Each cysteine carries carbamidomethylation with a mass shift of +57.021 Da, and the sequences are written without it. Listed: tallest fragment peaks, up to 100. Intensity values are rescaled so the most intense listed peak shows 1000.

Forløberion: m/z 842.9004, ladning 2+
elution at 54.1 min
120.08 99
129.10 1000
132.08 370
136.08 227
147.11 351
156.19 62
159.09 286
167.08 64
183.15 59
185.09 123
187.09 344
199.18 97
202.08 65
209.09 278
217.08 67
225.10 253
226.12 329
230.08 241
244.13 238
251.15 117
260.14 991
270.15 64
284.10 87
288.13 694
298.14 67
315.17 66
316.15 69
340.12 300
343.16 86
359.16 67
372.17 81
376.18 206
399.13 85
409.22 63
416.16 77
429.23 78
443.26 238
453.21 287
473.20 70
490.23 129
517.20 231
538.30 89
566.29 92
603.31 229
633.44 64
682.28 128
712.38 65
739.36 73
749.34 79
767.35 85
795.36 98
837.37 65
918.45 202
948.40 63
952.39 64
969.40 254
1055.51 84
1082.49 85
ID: TWNDLHSDIINDNK (99%)
Modified residues: none
Theoretical neutral mass: 1683.7853 Da
Intensity explained: 66%
Bond coverage: 9 of 13
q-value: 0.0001
From protein: Histone acetyltransferase type B subunit 2 (HAT2, P39984)
Species: Saccharomyces cerevisiae
Measured neutral mass: 1683.786 Da
Order not fixed by the main ion series: T1-W2, N3-D4, S7-D8, D12-N13
Peak identities: 129.10 = y1-H2O | 147.11 = y1 | 159.09 = immonium W | 202.08 = internal-ND-CO | 225.10 = internal-HS | 230.08 = internal-ND | 244.13 = y2-NH3 | 251.15 = internal-LH | 260.14 = a2 | 288.13 = b2 | 298.14 = internal-SDI-H2O | 316.15 = internal-SDI | 340.12 = internal-HSD | 343.16 = internal-NDL | 359.16 = y3-NH3 | 376.18 = y3 | 416.16 = internal-WND | 429.23 = internal-SDII | 453.21 = internal-DLHS | 473.20 = y4-NH3 | 490.23 = y4 | 517.20 = b4 | 603.31 = y5 | 739.36 = a6 | 749.34 = b6-H2O | 767.35 = b6 | 918.45 = y8 | 969.40 = b8 | 1055.51 = y9 | 1082.49 = b9

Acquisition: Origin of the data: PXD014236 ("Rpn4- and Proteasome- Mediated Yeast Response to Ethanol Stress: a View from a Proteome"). Taxonomy: Saccharomyces cerevisiae. Sample conditions: medium: YPD. Digestion of the proteins employed trypsin. The data come from Q Exactive HF.